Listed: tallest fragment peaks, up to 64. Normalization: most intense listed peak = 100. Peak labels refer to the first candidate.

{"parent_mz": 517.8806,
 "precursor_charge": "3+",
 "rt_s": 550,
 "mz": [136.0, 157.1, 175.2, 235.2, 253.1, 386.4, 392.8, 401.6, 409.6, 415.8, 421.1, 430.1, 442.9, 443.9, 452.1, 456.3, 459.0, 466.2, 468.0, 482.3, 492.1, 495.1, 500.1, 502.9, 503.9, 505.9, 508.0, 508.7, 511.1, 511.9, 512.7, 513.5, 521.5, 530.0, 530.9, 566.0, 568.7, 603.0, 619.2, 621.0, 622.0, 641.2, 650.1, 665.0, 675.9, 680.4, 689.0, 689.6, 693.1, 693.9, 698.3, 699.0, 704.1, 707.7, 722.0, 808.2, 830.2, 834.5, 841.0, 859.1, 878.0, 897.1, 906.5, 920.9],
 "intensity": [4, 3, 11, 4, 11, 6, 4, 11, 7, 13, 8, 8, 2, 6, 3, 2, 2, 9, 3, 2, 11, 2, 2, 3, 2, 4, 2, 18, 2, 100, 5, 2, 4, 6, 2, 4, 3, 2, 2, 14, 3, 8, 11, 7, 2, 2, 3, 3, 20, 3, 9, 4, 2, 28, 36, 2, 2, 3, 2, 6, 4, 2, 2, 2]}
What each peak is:
175.2,y1 +R
492.1,y4 +AMD
621.0,y5 +E
722.0,y6 +T
859.1,y7 +H
430.1,y7^2
568.7,y9^2 +NY
650.1,y10^2 +Y
707.7,y11^2 +D
253.1,b2 +HD
530.0,b4 +YN
693.1,b5 +Y
830.2,b6 +H
466.2,b7^2 +T
641.2,y10-H2O^2
415.8,b6^2 or b3
136.0,Imm-Y
530.9,b4 iso1
622.0,y5 iso1
693.9,b5 iso1
Sequence: HDYNYHTEAMDR
Match confidence: secure, 99%
Calculated monoisotopic mass: 1550.6208 Da
Error: -0.6 ppm
Share of listed intensity explained: 44%
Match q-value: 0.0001

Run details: Digest: trypsin. Recorded with HCD fragmentation (instrument: Orbitrap Fusion Lumos). The fragment scans are low resolution (about ±0.5 m/z).